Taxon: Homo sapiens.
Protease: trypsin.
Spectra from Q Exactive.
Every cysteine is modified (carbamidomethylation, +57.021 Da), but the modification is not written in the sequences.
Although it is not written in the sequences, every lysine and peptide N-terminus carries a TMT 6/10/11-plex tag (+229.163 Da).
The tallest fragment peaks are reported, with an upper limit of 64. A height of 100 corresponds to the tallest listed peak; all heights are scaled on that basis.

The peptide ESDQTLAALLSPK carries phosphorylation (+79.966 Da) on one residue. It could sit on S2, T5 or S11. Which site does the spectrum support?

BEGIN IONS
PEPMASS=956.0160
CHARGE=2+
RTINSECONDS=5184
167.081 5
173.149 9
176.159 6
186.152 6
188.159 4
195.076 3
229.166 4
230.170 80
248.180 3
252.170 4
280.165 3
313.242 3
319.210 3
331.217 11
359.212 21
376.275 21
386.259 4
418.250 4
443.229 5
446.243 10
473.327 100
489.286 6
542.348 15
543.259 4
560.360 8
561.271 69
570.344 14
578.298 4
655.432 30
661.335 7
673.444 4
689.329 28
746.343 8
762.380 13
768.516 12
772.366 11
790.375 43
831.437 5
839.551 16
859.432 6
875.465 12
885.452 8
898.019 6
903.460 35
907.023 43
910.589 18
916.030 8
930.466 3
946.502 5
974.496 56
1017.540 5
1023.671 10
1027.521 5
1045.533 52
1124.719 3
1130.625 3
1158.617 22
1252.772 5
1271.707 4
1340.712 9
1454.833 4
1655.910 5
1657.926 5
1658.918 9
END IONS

S11 fits b5 at 790.375, b7 at 974.496 and b8 at 1045.533; the alternative, T5, fails to. S11 accounts for b3 at 561.271, b7 at 974.496 and b8 at 1045.533, which S2 cannot do. The modification lies on S11, hence ESDQTLAALLS[+79.9663]PK.

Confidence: high, 99%
Peak labels: 230.170 (cleaved tag); 331.217 (a1); 359.212 (b1); 376.275 (y1); 418.250 (a2); 446.243 (b2); 473.327 (y2); 542.348 (y3-H3PO4); 543.259 (b3-H2O); 561.271 (b3); 655.432 (y4-H3PO4); 661.335 (a4); 689.329 (b4); 762.380 (a5); 768.516 (y5-H3PO4); 772.366 (b5-H2O); 790.375 (b5); 839.551 (y6-H3PO4); 875.465 (a6); 885.452 (b6-H2O); 903.460 (b6); 907.023 (precursor-H3PO4 2+); 910.589 (y7-H3PO4); 946.502 (a7); 974.496 (b7); 1017.540 (a8); 1023.671 (y8-H3PO4); 1027.521 (b8-H2O); 1045.533 (b8); 1124.719 (y9-H3PO4); 1130.625 (a9); 1158.617 (b9); 1252.772 (y10-H3PO4); 1271.707 (b10); 1340.712 (b11-H3PO4); 1454.833 (y12-H3PO4)